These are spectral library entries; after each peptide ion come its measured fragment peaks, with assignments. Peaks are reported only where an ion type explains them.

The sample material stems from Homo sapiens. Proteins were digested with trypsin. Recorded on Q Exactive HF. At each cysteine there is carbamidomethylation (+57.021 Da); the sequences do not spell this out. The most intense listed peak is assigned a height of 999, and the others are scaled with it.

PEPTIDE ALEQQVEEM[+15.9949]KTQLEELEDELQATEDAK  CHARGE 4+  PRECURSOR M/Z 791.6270
129.102 373 y1-H2O
130.087 163 y1-NH3
147.113 360 y1
157.134 466 a2
185.129 323 b2
200.140 136 y2-H2O
215.140 150 internal-LE-CO
218.150 443 y2
225.123 136 internal-LE-H2O
240.098 199 internal-EQ-H2O
242.150 165 internal-QL
243.134 233 internal-LE
245.077 347 internal-ED
258.108 156 internal-EQ
333.176 192 y3
358.161 135 internal-VEE
372.175 135 internal-LEE
442.230 118 b4
462.219 166 y4
563.267 516 y5
570.293 207 b5
634.305 999 y6
669.360 232 b6
744.347 183 y7-H2O
745.337 587 y7-NH3
762.364 672 y7
772.886 117 b13²⁺
780.387 157 b7-H2O
837.412 131 b14²⁺
875.448 338 y8
901.926 176 b15²⁺
1004.498 160 y9
1119.520 229 y10
1248.562 147 y11
Confidence: almost certain, 99%

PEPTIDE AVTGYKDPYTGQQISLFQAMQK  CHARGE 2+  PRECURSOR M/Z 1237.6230
129.102 440 y1-H2O
136.076 135 imm. Y
143.118 92 a2
147.113 72 y1
171.113 117 b2
257.161 109 y2-H2O
258.144 171 y2-NH3
275.172 169 y2
276.135 82 internal-FQ
292.166 134 internal-YK
311.172 192 b4-H2O
322.140 105 internal-TGY
329.182 155 b4
347.173 70 internal-FQA
406.213 248 y3
450.233 66 internal-TGYK
464.248 201 a5
477.251 323 y4
492.247 177 b5
547.252 101 internal-PYTGQ
588.280 99 y5-NH3
605.307 260 y5
675.312 78 internal-PYTGQQ
705.339 76 b13²⁺
717.359 195 b7-H2O
735.368 999 b7
752.377 343 y6
796.393 72 b15-H2O²⁺
865.461 148 y7
952.494 472 y8
992.009 120 y17²⁺
995.486 153 b9
1065.571 170 y9
1096.530 119 b10
1100.539 127 b20²⁺
1152.578 168 y20²⁺
1193.639 135 y10
1228.620 118 p-H2O²⁺
1281.613 125 b12
1378.713 287 y12
1409.675 120 b13
1479.760 191 y13
1522.759 151 b14
1704.858 215 b16-H2O
1722.873 171 b16
1739.886 817 y15
1854.911 287 y16
Confidence: almost certain, 99%

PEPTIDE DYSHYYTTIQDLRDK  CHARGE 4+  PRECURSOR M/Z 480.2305
110.071 193 imm. H
129.102 45 y1-H2O
130.087 97 y1-NH3
136.076 999 imm. Y
147.113 73 y1
175.106 36 internal-TT-CO
187.144 276 internal-TI-CO
197.104 60 internal-SH-CO
203.103 42 internal-TT
215.139 44 internal-TI
225.099 314 internal-SH
244.094 31 internal-QD
251.103 834 a2
266.167 175 y4²⁺
279.097 37 b2
299.140 89 internal-YY-CO
301.128 39 internal-HY
327.135 37 internal-YY
378.704 89 y6-H2O²⁺
379.198 176 y6-NH3²⁺
385.220 31 internal-DLR
387.710 103 y6²⁺
388.161 193 internal-YSH
418.240 56 y3
444.251 139 y7²⁺
485.179 36 b4-H2O
494.775 103 y8²⁺
503.188 62 b4
514.294 46 y4-NH3
518.261 82 y12³⁺
531.326 323 y4
545.304 90 y9²⁺
547.280 40 y13³⁺
551.226 77 internal-YSHY
646.351 345 y5
666.254 64 b5
708.364 47 y11²⁺
756.402 73 y6-H2O
757.387 199 y6-NH3
774.412 605 y6
829.309 34 b6
887.496 123 y7
988.544 52 y8
1089.586 50 y9
Confidence: almost certain, 99%